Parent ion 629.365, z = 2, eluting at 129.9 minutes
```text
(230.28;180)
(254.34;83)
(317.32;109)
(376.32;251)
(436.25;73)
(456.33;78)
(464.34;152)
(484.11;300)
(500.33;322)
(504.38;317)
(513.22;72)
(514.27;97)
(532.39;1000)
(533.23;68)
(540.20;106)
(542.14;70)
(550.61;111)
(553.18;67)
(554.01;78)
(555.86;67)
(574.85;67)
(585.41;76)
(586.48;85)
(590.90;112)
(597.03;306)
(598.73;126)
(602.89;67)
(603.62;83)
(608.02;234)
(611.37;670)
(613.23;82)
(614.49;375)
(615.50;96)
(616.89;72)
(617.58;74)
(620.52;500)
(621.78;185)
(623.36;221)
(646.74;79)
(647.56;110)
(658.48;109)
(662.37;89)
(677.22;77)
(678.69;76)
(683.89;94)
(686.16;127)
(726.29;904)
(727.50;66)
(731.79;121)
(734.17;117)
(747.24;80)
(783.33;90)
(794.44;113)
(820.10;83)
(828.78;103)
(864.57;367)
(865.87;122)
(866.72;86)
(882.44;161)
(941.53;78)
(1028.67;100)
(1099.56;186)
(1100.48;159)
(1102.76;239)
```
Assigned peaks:
y1 376.32
y3 532.39
y4 647.56
y5 794.44
y6 941.53
b1 317.32
b2 464.34
b3 611.37
b4 726.29
b5 783.33
b6 882.44
b6-H2O 864.57
a2 436.25
precursor-H2O(2+) 620.52
y3 isotope 533.23
Suggested sequence: [TMT6plex]-SFFDGVK[TMT6plex]
P(correct): 0.99
Formula: C54[13C]8H94N10[15N]2O15 | Intensity explained: 42% | Cleavages seen: 6 of 6 | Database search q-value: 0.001 | Order not fixed by the main ion series: none

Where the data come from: The protease here was trypsin. Precursors were fragmented using CID; instrument: Orbitrap Fusion Lumos. Fragment masses are of low resolution, good to about 0.5 m/z.